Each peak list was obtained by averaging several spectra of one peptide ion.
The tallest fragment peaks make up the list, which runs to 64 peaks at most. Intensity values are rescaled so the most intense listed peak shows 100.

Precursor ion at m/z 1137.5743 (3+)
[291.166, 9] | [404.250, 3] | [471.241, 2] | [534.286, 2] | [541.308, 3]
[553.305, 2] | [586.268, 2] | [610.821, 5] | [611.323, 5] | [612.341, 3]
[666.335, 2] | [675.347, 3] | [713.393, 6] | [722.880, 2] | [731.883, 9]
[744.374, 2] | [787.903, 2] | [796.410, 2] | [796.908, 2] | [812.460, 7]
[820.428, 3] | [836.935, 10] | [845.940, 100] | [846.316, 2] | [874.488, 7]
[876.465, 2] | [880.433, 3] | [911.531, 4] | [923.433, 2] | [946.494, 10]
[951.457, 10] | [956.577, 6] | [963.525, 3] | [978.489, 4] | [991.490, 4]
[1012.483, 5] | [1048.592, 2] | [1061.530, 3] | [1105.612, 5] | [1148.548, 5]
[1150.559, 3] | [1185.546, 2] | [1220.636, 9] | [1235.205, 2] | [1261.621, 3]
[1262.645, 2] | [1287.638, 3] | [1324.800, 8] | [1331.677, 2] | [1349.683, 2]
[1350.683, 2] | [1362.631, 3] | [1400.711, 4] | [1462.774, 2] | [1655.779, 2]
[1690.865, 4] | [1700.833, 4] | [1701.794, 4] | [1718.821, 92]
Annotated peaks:
m/z 291.166: y3+
m/z 404.250: y4+
m/z 541.308: y5+
m/z 612.341: y6+
m/z 713.393: y7+
m/z 812.460: y8+
m/z 911.531: y9+
m/z 1048.592: y10+
m/z 1105.612: y11+
m/z 553.305: y11++
m/z 1220.636: y12+
m/z 610.821: y12++
m/z 1349.683: y13+
m/z 675.347: y13++
m/z 1462.774: y14+
m/z 731.883: y14++
m/z 796.410: y15++
m/z 1690.865: y16+
m/z 845.940: y16++
m/z 1331.677: y13-H2O+
m/z 666.335: y13-H2O++
m/z 722.880: y14-H2O++
m/z 787.903: y15-NH3++
m/z 836.935: y16-H2O++
m/z 471.241: internal VELE
m/z 534.286: internal MFRV
m/z 611.323: y12++ M+1
m/z 796.908: y15++ M+1
m/z 1350.683: y13+ M+1
Best hit: MQGTVLETLPN(deam)TMFRVELEN(deam)GHVVTAHISGK
How sure: very high, 98%
Other possibilities: none in contention
Theoretical neutral mass: 3409.7010 Da
Backbone bonds with an ion: 14 of 30
Source protein: Translation initiation factor IF-1 (infA, P69222)
Residues: 9-39
Protein's organism: Escherichia coli
Residues the ladder does not order: M1-R15, S29-K31

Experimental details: The biological material was derived from Escherichia coli. Peptide fragmentation: HCD.